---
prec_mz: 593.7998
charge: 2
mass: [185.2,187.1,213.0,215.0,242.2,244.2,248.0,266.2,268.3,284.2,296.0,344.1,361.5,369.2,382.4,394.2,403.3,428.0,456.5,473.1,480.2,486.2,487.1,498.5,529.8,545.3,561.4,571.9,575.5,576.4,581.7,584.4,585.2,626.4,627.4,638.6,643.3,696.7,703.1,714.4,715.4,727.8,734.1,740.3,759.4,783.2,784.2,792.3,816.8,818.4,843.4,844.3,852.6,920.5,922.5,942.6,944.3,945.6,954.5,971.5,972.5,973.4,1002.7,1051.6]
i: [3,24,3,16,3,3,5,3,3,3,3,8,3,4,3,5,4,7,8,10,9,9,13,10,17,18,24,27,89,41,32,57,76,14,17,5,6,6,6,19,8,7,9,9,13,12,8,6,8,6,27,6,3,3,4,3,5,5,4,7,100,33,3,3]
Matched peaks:
268.3  y2
369.2  y3
498.5  y4
627.4  y5
714.4  y6
843.4  y7
972.5  y8
487.1  y8^2
215.0  b2
344.1  b3
473.1  b4
818.4  b7
480.2  y4-18
954.5  y8-18
187.1  a2
585.2  p-18^2
715.4  y6 13C
844.3  y7 13C
973.4  y8 13C
Proposed sequence: TIEESEETLK[+8.0142]
Confidence: very strong
Modified residues: a heavy SILAC label on K10
Calculated mass: 1185.5856 Da
Error: -0.5 ppm
Explained intensity: 44%
Species: Homo sapiens
Observed mass: 1185.585 Da

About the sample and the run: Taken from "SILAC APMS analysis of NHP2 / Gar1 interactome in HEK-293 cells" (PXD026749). The sample originates from Homo sapiens. Affinity purification coupled to triple SILAC quantification was used to map the interactomes of the box H/ACA RNP core proteins NHP2 and GAR1 in human cells, to identify assembly intermediates and associated factors. GFP-tagged baits were induced for 3 h in stable cell lines, and GFP-Trap immunoprecipitates from differently labelled control and bait cells were pooled and analysed together. Experimental condition: strain: HEK293 Flp-In T-REx; material: GFP-Trap immunoprecipitate from whole-cell extract; treatment: doxycycline induction of GFP-tagged bait; time: 3 h induction; extract: SDS-PAGE gel slices, in-gel trypsin digest; mixed silac conditions: parental control cells (light), GFP-NHP2 (medium), GFP-GAR1 (heavy). Cleaved with trypsin. Data acquired on LTQ Orbitrap Elite. Low-resolution MS/MS; allow 0.5 m/z on fragment masses.